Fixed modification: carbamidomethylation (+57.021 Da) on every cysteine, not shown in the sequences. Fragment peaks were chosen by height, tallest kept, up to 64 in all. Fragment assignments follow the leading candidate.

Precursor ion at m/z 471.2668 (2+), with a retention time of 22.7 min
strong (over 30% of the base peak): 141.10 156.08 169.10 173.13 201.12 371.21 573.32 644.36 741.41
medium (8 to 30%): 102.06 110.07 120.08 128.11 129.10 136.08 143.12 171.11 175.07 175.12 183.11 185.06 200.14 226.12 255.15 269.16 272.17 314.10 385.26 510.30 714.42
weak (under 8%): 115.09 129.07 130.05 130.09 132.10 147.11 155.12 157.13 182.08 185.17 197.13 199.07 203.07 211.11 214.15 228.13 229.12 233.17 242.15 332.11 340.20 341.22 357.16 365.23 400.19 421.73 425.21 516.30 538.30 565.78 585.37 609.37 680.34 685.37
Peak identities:
129.07,internal AG
141.10,internal PA-CO
169.10,internal PA
173.13,a2
175.12,y1
183.11,b2-H2O
201.12,b2
226.12,internal PAG
255.15,y2-NH3
272.17,y2
357.16,internal PAGM
371.21,y7²⁺
385.26,y3
421.73,y8²⁺
516.30,y4
573.32,y5
644.36,y6
741.41,y7
Candidates:
#1 VTPAGMIPR, 0.99
Mods: none
Formula: C41H72N12O11S
Monoisotopic mass: 940.5164 Da
Precursor error: +2.8 ppm
Intensity explained: 61%
Bonds covered: 8 of 8
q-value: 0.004
Measured neutral mass: 940.519 Da
Specificity: one end was not made by the enzyme
Residues whose order the peaks leave open: none

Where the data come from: Species: Legionella pneumophila. Digestion protease: trypsin. MS2 spectra: HCD, acquired on Q Exactive.